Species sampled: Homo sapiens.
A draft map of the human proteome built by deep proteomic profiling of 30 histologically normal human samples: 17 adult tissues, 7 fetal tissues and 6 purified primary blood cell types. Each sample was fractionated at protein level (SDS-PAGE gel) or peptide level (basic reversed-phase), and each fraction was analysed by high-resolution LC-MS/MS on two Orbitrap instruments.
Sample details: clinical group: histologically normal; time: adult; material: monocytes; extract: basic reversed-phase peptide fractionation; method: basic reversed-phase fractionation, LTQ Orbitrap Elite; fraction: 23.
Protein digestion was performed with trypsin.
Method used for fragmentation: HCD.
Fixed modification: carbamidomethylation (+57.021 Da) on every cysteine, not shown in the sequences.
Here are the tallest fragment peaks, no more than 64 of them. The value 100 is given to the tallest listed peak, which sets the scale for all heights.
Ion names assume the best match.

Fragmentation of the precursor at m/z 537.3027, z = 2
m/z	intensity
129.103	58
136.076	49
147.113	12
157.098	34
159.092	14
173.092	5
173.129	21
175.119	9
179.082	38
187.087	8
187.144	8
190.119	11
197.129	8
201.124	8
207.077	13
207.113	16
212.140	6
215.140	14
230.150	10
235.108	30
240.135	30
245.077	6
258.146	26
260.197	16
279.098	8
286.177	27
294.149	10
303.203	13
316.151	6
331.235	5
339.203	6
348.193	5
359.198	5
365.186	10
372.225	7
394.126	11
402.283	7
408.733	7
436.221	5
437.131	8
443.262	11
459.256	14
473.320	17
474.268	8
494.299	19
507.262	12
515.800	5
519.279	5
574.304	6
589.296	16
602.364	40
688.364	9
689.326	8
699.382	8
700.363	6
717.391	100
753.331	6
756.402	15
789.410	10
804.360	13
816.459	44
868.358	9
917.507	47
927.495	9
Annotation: y1 = 147.113, y3 = 402.283, y4 = 473.320, y5 = 602.364, y6 = 717.391, y6^2 = 359.198, y7 = 816.459, y7^2 = 408.733, y8 = 917.507, y8^2 = 459.256, b1 = 157.098, b2 = 258.146, b8 = 927.495, y6-H2O = 699.382, y6-NH3 = 700.363, b2-H2O = 240.135, b3-H2O = 339.203, a1 = 129.103, a2 = 230.150, internal TV-CO = 173.129, internal TV = 201.124, internal DE = 245.077, internal TVD = 316.151
Interpretation: [Carbamyl]-LTVDEAVRK - very high
Modified residues: carbamylation on the N-terminus
Molecular formula: C45H80N14O16
Precursor mass error: +3.0 ppm
Matched intensity: 51%
Cleavages seen: 7 of 8
Protein: Plectin (PLEC, Q15149)
Protein's organism: Homo sapiens
Neutral mass: 1072.591 Da
Residues the ladder does not order: V7-R8